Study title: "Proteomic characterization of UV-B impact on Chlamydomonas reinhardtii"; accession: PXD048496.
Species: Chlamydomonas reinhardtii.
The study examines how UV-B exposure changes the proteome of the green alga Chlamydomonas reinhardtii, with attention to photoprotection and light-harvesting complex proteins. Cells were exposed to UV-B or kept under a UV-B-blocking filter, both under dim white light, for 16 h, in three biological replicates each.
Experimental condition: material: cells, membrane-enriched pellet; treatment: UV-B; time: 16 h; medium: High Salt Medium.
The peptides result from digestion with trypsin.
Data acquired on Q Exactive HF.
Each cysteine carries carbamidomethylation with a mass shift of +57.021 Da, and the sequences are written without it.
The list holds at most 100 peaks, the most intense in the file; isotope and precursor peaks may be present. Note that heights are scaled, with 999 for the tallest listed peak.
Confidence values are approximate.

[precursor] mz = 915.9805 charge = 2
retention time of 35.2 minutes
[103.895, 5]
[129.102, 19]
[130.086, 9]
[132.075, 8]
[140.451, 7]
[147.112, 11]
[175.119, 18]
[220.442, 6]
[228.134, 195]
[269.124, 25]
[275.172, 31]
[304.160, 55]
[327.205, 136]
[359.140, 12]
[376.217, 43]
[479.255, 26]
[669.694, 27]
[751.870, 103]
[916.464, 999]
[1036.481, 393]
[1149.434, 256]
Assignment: LNVINQLTNNETTTQK, 0.90
Elemental formula: C76H131N23O29 | Theoretical neutral mass: 1829.9483 Da | Mass error: -1.0 ppm | Matched intensity: 35% | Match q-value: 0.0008 | Neutral mass: 1829.946 Da | Order not fixed by the main ion series: L1-N2, I4-L7, T8-T13
Marked peaks:
147.112  y1
275.172  y2
376.217  y3
1036.481  y9
228.134  b2
327.205  b3
129.102  y1-H2O
130.086  y1-NH3